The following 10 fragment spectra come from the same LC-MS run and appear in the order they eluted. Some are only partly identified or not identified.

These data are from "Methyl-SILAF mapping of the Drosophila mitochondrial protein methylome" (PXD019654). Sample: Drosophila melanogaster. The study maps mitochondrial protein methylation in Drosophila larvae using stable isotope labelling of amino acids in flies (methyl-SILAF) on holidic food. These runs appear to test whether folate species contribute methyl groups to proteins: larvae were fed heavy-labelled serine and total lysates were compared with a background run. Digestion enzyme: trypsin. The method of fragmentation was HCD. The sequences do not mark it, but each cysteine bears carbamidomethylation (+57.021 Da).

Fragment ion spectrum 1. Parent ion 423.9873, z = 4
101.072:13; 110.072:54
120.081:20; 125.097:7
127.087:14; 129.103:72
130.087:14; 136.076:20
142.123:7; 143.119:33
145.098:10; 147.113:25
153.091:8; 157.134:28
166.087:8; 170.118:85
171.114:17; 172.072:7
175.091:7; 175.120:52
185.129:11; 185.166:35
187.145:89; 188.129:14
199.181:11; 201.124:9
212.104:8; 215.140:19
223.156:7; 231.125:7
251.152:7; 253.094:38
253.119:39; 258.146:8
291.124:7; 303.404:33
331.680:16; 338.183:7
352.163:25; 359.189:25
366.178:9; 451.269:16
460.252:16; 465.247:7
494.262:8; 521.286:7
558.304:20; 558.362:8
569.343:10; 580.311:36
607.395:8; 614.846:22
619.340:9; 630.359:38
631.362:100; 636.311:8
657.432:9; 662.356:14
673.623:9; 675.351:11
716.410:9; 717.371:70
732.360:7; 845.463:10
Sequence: LVDHIGNVKHELYR
Posterior probability: 75%
Other candidates: something unlisted (prob. 25%)
Identified fragments:
110.072,H immonium
136.076,Y immonium
175.120,y1
185.166,a2
338.183,y2
352.163,int(VDH)
359.189,y5++
366.178,int(DHI)
451.269,y3
465.247,b4
494.262,y12+++
558.304,y9++
580.311,y4
614.846,y10++
717.371,y5
845.463,y6

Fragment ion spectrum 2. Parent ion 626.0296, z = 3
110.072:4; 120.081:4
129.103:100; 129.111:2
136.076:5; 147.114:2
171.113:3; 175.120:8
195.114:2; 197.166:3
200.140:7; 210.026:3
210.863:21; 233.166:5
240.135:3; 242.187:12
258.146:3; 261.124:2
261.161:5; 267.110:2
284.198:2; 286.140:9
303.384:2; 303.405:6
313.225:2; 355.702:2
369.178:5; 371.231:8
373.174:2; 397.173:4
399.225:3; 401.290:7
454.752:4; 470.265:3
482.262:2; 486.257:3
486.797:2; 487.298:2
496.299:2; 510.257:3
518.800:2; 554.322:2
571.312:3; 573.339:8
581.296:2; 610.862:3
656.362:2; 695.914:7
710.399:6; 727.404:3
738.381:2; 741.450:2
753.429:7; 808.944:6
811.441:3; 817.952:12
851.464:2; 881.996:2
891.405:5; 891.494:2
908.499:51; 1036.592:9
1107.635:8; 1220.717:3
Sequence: LKEN[Deamidated]GLLAKPTHGDIIR
Posterior probability: 99%
Calculated mass: 1875.0578 Da
Share of listed intensity explained: 51%
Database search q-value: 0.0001
Residues the ladder does not order: G5-L6, G13-D14
Identified fragments:
110.072,H immonium
171.113,int(GL)
175.120,y1
200.140,int(AK)
240.135,int(KE-H2O)
242.187,b2
258.146,int(KE)
284.198,int(GLL)
286.140,int(N[Deamidated]GL)
313.225,int(LAK)
355.702,y6++
371.231,b3
373.174,int(KEN[Deamidated])
399.225,int(N[Deamidated]GLL)
401.290,y3
454.752,y8++
486.257,b4
518.800,y9++
554.322,y10++
573.339,y5
610.862,y11++
656.362,b6
695.914,y13++
710.399,y6
753.429,y14++
808.944,y15-H2O++
811.441,y7
817.952,y15++
881.996,y16++
908.499,y8
1036.592,y9
1107.635,y10
1220.717,y11

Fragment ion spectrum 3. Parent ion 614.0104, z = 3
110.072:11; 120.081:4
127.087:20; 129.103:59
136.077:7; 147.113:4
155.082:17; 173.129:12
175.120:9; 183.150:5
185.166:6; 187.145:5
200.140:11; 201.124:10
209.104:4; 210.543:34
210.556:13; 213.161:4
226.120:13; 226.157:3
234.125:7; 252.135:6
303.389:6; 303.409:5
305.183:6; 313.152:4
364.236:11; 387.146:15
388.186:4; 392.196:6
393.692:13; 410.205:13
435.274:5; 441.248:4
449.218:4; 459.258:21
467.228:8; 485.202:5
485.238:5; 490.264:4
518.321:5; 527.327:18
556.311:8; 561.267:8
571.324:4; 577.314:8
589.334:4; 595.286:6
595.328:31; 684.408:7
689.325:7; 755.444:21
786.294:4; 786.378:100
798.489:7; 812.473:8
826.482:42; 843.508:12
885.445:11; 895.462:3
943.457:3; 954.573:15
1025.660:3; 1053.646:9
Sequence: SLRDVLAAKVPQEQER via the M+1 peak
Posterior probability: 99%
Calculated mass: 1838.0010 Da
Share of listed intensity explained: 40%
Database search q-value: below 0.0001
Residues the ladder does not order: S1-L2, R3-V5, E13-E15
Identified fragments:
173.129,a2
175.120,y1
201.124,b2
393.692,y6++
518.321,b10-H2O++
527.327,b10++
561.267,y4
571.324,b5
684.408,b6
689.325,y5
755.444,b7
786.378,y6
798.489,a8
826.482,b8
885.445,y7
954.573,b9
1053.646,b10

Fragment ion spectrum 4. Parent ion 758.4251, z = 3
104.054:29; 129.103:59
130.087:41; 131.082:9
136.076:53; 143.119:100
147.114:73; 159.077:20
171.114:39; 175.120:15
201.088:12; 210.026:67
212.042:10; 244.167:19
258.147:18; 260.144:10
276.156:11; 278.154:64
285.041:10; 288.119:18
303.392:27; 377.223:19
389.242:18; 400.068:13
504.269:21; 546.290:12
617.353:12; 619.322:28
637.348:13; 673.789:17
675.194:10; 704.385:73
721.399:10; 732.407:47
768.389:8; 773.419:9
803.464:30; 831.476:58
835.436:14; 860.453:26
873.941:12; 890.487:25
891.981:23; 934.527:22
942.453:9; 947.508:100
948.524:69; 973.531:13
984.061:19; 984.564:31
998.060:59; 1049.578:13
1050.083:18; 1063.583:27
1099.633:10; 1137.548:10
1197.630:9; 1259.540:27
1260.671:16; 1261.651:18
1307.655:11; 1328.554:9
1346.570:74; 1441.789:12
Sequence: RIYGEIVPSASPNREIIVMK via the M+1 peak
Posterior probability: 90%
Calculated mass: 2271.2409 Da
Share of listed intensity explained: 43%
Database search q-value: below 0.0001
Residues the ladder does not order: R1-E5, P8-S11, P12-E15
Identified fragments:
104.054,M immonium
129.103,y1-H2O
130.087,y1-NH3
136.076,Y immonium
147.114,y1
260.144,y2-H2O
278.154,y2
377.223,y3
619.322,b5
721.399,y13++
732.407,b6
831.476,b7
835.436,b15++
891.981,b16++
948.524,b17++
984.564,y8-H2O
998.060,b18++
1049.578,y19-H2O++
1050.083,y19-H2O++ iso1
1063.583,b19++
1099.633,y9
1441.789,y13

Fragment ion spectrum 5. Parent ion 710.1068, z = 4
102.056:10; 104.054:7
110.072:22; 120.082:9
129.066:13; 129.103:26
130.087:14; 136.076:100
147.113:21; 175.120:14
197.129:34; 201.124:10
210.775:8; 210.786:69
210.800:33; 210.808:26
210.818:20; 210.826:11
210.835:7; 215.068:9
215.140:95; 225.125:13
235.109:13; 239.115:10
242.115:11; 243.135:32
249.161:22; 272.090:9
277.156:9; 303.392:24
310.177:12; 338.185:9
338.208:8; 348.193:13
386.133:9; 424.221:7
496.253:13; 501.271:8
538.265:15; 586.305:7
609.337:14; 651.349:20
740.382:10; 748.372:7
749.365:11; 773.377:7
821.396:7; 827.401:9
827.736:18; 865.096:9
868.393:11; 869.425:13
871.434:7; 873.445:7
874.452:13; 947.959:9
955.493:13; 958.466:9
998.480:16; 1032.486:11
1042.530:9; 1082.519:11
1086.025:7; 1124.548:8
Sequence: EIIYALHTHNVRPDSMGSYLNNYK via the M+2 peak
Posterior probability: 90%
Calculated mass: 2834.3810 Da
Share of listed intensity explained: 53%
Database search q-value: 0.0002
Residues the ladder does not order: E1-I2, Y4-A5, L6-H7, H9-M16, G17-Y19
Identified fragments:
102.056,a1
104.054,M immonium
110.072,H immonium
129.103,y1-H2O
130.087,y1-NH3
136.076,Y immonium
147.113,y1
215.140,a2
225.125,b2-H2O
235.109,int(YA)
239.115,int(HT)
243.135,b2
249.161,int(IY-CO)
277.156,int(IY)
310.177,y2
338.208,b3-H2O
348.193,int(IYA)
424.221,y3
501.271,b4-H2O
538.265,y4
651.349,y5
749.365,y19+++
827.401,y21+++
827.736,y21+++ iso1
865.096,y22+++
947.959,y16++
958.466,y8
998.480,y17++

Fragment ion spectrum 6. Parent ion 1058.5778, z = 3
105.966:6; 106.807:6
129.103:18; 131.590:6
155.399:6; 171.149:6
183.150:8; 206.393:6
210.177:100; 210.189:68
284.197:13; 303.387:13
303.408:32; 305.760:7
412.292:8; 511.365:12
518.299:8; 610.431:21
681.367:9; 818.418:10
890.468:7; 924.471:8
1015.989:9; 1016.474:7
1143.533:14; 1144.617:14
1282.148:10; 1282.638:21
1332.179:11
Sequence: KVIAVVPQDSVLFHNTIEHNIHYGNLSK via the M+1 peak
Posterior probability: 40%
Other candidates: KVIAVVPQDSVLFHN[Deamidated]TIEHNIHYGNLSK (prob. 10%); KVIAVVPQDSVLFHNTIEHN[Deamidated]IHYGNLSK (prob. 10%); something unlisted (prob. 40%)
A deamidated peptide is hard to tell from a heavier isotope of the unmodified one.
Identified fragments (first sequence):
129.103,y1-H2O
412.292,b4
511.365,b5
518.299,y5
610.431,b6
681.367,y6
818.418,y7
1282.148,y22++
1282.638,y22++ iso1

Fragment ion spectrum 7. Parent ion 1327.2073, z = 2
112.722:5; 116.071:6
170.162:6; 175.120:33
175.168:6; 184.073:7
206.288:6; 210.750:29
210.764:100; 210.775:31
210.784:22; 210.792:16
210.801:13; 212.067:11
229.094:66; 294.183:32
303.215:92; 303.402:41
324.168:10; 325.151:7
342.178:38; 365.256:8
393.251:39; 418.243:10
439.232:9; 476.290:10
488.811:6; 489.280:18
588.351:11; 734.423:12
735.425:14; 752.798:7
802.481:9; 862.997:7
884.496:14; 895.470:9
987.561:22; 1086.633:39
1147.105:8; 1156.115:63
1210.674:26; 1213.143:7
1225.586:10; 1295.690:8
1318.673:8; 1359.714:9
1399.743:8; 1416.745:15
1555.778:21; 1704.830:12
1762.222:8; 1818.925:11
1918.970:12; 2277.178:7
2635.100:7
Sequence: NNLPPVVTLCQGGTDVGQTLVADKR via the M+1 peak
Posterior probability: 99%
Calculated mass: 2651.3701 Da
Share of listed intensity explained: 55%
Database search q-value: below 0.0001
Residues the ladder does not order: P5-V7, T8-L9, C10-Q11, G12-D15, G17-Q18, T19-L20
Identified fragments:
175.120,y1
212.067,b2-NH3
229.094,b2
294.183,int(PPV)
303.215,y2
324.168,b3-H2O
325.151,b3-NH3
342.178,b3
393.251,int(PPVV)
418.243,y3
439.232,b4
489.280,y4
588.351,y5
734.423,b7
735.425,b7 iso1
802.481,y7
987.561,y9
1086.633,y10
1147.105,y22-H2O++
1156.115,y22++
1416.745,y14
1704.830,y16
1918.970,y18

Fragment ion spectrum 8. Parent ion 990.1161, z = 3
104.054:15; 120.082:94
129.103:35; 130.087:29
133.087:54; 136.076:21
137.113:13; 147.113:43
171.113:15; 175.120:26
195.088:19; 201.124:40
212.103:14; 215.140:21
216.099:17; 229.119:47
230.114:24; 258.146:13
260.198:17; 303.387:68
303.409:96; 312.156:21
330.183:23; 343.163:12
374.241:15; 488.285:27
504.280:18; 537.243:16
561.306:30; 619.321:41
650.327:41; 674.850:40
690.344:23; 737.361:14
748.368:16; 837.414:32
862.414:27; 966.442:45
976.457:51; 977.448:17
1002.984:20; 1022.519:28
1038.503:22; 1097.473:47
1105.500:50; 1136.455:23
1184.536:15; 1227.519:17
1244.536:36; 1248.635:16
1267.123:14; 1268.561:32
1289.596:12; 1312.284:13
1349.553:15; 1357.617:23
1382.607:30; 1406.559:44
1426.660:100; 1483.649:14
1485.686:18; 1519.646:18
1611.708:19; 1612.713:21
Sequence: GHLDNISNN[Deamidated]MFIGATNYENNEMNNIK
Posterior probability: 65%
Other candidates: GHLDNISN[Deamidated]NMFIGATNYENNEMNNIK (prob. 35%)
Positional isomers that this scan does not fully resolve.
Identified fragments (first sequence):
104.054,M immonium
120.082,F immonium
129.103,y1-H2O
130.087,y1-NH3
136.076,Y immonium
147.113,y1
171.113,int(IG)
195.088,b2
201.124,int(IS)
212.103,b4++
216.099,int(TN)
229.119,int(LD)
230.114,int(GAT)
260.198,y2
343.163,int(LDN)
374.241,y3
488.285,y4
537.243,b5
619.321,y5
650.327,b6
737.361,b7
748.368,y6
862.414,y7
976.457,y8
1097.473,b10
1105.500,y9
1227.519,b11-NH3
1244.536,b11
1268.561,y10
1357.617,b12
1382.607,y11
1483.649,y12
1485.686,b14
1611.708,y14
1612.713,y14 iso1

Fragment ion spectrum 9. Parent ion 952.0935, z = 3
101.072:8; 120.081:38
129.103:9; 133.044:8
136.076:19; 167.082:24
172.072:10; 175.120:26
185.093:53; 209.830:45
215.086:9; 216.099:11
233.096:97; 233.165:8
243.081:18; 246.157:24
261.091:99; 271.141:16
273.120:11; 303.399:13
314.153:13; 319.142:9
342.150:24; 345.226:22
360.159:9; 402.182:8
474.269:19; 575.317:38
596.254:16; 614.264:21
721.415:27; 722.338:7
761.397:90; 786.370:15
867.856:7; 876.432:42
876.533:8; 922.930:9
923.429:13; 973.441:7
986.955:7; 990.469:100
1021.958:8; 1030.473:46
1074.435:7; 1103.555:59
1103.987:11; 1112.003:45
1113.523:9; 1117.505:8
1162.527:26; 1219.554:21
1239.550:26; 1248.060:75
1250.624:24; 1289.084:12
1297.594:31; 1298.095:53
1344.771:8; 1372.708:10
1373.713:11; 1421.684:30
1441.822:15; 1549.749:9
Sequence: no peptide assigned

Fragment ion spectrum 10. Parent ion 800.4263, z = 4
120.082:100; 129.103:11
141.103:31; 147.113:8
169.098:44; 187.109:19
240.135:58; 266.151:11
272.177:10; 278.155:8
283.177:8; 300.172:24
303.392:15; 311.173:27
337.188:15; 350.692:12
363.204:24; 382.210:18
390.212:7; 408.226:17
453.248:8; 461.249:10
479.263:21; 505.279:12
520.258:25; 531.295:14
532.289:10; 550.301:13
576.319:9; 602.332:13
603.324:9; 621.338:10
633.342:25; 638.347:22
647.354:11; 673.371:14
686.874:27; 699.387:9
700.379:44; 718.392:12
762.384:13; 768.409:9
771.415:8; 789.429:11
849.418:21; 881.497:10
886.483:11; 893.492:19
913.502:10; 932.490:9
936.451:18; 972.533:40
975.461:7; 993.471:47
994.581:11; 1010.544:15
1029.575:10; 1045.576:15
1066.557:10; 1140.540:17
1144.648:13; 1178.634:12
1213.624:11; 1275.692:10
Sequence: LWLEKDFLVGDKLTVADIFGSSEINQMK via the M+2 peak
Posterior probability: 99%
Calculated mass: 3195.6526 Da
Share of listed intensity explained: 36%
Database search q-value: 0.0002
Residues the ladder does not order: L1-W2, L3-F7, G10-D17, N25-Q26
Identified fragments:
120.082,F immonium
129.103,y1-H2O
147.113,y1
272.177,a2
278.155,y2
300.172,b2
520.258,y4
633.342,y5
762.384,y6
849.418,y7
932.490,b7
936.451,y8
972.533,b17++
975.461,y9-H2O
993.471,y9
1045.576,b8
1140.540,y10
1144.648,b9